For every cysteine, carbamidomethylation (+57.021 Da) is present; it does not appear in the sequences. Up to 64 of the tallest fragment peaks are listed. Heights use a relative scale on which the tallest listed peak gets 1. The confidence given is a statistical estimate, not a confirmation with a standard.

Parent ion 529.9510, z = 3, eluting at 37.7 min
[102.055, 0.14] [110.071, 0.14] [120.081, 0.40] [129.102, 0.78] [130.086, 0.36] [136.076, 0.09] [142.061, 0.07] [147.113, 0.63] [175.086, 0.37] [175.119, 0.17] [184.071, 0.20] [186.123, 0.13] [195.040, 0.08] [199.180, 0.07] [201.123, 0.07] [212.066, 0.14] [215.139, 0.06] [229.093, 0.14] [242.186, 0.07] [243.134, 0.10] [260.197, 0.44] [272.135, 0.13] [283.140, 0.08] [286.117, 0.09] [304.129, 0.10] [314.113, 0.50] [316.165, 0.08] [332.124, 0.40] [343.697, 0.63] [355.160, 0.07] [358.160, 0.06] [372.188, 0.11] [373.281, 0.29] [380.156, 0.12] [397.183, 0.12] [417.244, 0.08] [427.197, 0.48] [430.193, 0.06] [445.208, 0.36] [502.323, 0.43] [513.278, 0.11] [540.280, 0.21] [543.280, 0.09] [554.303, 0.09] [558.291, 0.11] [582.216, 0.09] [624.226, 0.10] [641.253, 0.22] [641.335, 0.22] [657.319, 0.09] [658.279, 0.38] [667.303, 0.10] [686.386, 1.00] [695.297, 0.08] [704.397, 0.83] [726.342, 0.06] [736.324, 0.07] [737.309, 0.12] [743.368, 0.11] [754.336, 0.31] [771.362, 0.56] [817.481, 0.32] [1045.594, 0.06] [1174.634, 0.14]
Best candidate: NNGKEDLIW[Oxidation]EILK
Conf.: 90%
Other possibilities: nothing close
Elemental formula: C71H114N18O23; Calculated monoisotopic mass: 1586.8304 Da; Mass error: +0.5 ppm; Explained intensity: 74%; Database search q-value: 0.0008; Species: Mus musculus
Identified fragments: 102.055 is immonium E; 129.102 is y1-H2O+; 130.086 is y1-NH3+; 147.113 is y1+; 186.123 is GK internal; 212.066 is b2-NH3+; 215.139 is EI-CO internal; 229.093 is b2+; 242.186 is y2-H2O+; 243.134 is EI internal; 260.197 is y2+; 286.117 is b3+; 304.129 is W[Oxidation]E-CO internal; 314.113 is W[Oxidation]E-H2O internal; 316.165 is IW[Oxidation] internal; 332.124 is W[Oxidation]E internal; 343.697 is y5-H2O++; 358.160 is EDL internal; 373.281 is y3+; 397.183 is b4-NH3+; 427.197 is IW[Oxidation]E-H2O internal; 430.193 is GKED internal; 445.208 is IW[Oxidation]E internal; 502.323 is y4+; 558.291 is LIW[Oxidation]E internal; 641.253 is b6-NH3+; 658.279 is b6+; 686.386 is y5-H2O+; 704.397 is y5+; 743.368 is a7+; 754.336 is b7-NH3+; 771.362 is b7+; 817.481 is y6+; 1045.594 is y8+; 1174.634 is y9+

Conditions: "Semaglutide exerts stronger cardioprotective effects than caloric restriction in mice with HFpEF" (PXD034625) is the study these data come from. The specimen is from Mus musculus. The sample: material: blood plasma. Proteolysis was carried out with trypsin. Dissociation method: HCD.